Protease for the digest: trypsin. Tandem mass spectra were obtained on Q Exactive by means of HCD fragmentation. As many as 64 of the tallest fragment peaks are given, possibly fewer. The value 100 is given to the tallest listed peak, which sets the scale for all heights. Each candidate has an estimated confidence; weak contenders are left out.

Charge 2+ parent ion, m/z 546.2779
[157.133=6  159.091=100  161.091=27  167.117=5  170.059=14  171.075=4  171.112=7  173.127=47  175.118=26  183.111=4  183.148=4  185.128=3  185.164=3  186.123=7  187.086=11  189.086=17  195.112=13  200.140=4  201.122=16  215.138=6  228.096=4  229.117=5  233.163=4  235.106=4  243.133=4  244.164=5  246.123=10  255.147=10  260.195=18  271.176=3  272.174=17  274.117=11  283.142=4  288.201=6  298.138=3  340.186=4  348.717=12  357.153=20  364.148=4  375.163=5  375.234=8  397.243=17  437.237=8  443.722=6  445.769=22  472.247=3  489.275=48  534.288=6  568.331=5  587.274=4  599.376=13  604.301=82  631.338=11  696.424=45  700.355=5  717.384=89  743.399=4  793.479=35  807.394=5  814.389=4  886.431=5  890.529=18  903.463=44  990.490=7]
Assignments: 159.091: immonium W | 717.384: y(6)+ | 604.301: y(5)+ | 489.275: y(4)+ | 173.127: SL-CO internal | 903.463: y(7)+ | 161.091: a(2)+ | 175.118: y(1)+ | 357.153: b(3)-H2O+ | 189.086: b(2)+ | 201.122: SL internal | 274.117: SW internal | 246.123: SW-CO internal | 375.234: y(3)+ | 990.490: y(8)+ | 443.722: y(7)-NH3++ | 288.201: y(2)+ | 229.117: LD internal | 700.355: y(6)-NH3+ | 886.431: y(7)-NH3+ | 375.163: b(3)+ | 183.111: SL-H2O internal | 171.075: b(2)-H2O+ | 587.274: y(5)-NH3+ | 472.247: y(4)-NH3+ | 271.176: y(2)-NH3+
ID: TSWLDNSLR
Confidence in the match: very high, 99%
Runners-up: none in contention
PTMs: none
Calculated mass: 1090.5407 Da
Precursor error: +0.5 ppm
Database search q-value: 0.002
Order not fixed by the main ion series: none